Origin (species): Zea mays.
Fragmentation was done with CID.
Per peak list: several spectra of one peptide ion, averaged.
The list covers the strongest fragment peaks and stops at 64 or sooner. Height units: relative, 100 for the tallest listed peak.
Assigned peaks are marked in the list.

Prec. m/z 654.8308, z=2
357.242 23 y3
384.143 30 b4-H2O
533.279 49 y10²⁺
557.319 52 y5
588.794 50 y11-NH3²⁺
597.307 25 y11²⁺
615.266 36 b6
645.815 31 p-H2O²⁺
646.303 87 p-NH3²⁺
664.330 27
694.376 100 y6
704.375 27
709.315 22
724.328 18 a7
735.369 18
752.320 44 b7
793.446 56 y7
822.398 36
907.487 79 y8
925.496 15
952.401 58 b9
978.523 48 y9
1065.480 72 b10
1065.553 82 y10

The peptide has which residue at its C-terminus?
Lysine (K)

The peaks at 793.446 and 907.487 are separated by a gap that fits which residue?
The step is 114.041; asparagine (N) has residue mass 114.043 and matches it.

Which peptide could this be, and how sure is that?
DQSANVHAELPK (99%)